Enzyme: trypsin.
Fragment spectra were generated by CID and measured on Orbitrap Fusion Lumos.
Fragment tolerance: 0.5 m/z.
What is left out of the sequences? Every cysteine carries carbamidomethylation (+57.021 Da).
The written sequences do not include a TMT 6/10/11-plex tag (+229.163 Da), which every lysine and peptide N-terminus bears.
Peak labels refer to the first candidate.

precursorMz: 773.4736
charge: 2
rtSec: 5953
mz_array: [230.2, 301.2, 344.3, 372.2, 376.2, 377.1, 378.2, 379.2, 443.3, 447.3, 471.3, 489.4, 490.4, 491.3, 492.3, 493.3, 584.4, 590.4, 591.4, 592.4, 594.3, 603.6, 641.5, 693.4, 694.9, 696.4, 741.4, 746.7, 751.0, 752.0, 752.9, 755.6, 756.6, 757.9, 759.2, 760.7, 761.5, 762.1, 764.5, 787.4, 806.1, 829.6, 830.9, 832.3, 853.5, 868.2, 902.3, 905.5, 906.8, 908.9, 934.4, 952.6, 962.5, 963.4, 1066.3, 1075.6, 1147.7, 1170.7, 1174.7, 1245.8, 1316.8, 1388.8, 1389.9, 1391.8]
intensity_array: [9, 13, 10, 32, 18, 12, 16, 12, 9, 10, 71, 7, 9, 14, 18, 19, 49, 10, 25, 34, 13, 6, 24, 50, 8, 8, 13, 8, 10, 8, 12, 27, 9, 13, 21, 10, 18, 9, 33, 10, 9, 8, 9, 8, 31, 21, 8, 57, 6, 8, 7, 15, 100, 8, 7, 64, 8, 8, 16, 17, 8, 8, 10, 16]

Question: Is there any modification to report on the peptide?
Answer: No reportable modification.

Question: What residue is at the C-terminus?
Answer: Lysine, K.

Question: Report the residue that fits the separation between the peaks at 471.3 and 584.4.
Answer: The distance between the peaks is 113.1, which fits the residue mass of leucine or isoleucine (L/I), 113.1.

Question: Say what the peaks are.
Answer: 376.2 is y1, 447.3 is y2, 594.3 is y3, 693.4 is y4, 905.5 is y6, 962.5 is y7, 1075.6 is y8, 1174.7 is y9, 1245.8 is y10, 301.2 is b1, 372.2 is b2, 471.3 is b3, 584.4 is b4, 641.5 is b5, 853.5 is b7, 952.6 is b8, 1170.7 is b10, 934.4 is b8-H2O, 344.3 is a2, 443.3 is a3, 764.5 is precursor-H2O++, 963.4 is y7 isotope

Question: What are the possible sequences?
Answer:
* AAVIGPDVFAK - very high

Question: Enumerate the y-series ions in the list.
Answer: y1, y2, y3, y4, y6, y7, y8, y9 and y10.

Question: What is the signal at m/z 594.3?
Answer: m/z 594.3 is labelled y3, which refers to the last 3 residues (FAK), charge 1+.

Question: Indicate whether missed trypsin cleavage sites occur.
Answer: Count: 0.

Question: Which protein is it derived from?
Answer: Epiplakin (EPPK1, P58107), residues 670 to 680.